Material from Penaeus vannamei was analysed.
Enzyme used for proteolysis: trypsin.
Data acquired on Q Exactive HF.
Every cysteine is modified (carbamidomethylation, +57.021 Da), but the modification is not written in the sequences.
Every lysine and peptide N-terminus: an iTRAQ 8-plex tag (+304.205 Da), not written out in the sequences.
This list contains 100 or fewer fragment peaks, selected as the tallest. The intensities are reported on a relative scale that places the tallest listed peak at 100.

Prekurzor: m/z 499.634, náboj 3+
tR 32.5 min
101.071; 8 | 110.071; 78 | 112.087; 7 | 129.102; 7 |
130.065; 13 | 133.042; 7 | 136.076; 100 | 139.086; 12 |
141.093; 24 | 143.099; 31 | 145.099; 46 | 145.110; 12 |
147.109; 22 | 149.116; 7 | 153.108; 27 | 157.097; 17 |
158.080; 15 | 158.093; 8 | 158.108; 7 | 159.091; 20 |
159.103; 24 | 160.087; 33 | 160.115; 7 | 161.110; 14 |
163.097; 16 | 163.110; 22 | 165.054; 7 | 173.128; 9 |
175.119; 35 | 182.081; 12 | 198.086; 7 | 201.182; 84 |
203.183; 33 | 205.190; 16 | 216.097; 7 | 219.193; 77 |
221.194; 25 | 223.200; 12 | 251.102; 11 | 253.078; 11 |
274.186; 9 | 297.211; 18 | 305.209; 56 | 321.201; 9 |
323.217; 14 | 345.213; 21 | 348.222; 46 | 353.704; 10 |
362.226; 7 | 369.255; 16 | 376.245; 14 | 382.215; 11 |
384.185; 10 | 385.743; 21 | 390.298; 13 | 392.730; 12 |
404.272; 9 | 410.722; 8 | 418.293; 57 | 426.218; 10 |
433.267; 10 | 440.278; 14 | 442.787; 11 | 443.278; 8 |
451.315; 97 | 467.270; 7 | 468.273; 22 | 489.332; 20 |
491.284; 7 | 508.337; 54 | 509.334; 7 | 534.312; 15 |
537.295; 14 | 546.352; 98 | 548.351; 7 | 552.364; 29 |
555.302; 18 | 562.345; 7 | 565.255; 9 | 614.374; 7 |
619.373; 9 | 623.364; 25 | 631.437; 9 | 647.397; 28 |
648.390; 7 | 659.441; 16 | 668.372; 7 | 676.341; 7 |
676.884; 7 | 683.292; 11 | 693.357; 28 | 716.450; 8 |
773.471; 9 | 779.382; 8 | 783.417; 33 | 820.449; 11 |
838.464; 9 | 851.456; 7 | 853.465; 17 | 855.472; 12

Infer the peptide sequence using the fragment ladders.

The precursor appears at m/z 499.634 with charge 3+; its neutral mass is 1495.880 Da.

From a start of water plus a proton (19.018), the y ions read from the C-terminal end:
y1 451.315: +432.297 = K(+304.21)
y2 508.337: +57.022 = G
y3 623.364: +115.027 = D
y? 838.464: +215.100 = a gap that may be N + T, or Q + S (this step gives no order)
Mass difference, last y ion to MH+: 658.42 = a gap that this step does not resolve

Take a proton (1.007) as the start and read the b series from the N-terminus:
b1 418.293: +417.286 = L/I with the terminal +304.21
b2 489.332: +71.039 = A
b3 546.352: +57.020 = G
b4 659.441: +113.089 = L/I
b5 716.450: +57.009 = G
b6 773.471: +57.021 = G

b 773.471 plus y 623.364 differs from the neutral mass plus two protons by 101.06 = T

Assigned peptide LAGIGGTDGK, theoretical mass 1495.882 Da. Note that the steps do not separate L from I.

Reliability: 0.99
Fragment assignments:
451.315,y1
508.337,y2
623.364,y3
838.464,y6
418.293,b1
489.332,b2
546.352,b3
659.441,b4
716.450,b5
773.471,b6
353.704,y4-H2O^2+
382.215,y5-H2O^2+
820.449,y6-H2O
410.722,y6-H2O^2+
467.270,y7-H2O^2+
390.298,a1
631.437,a4
198.086,internal GGT-H2O
216.097,internal GGT
305.209,tag ion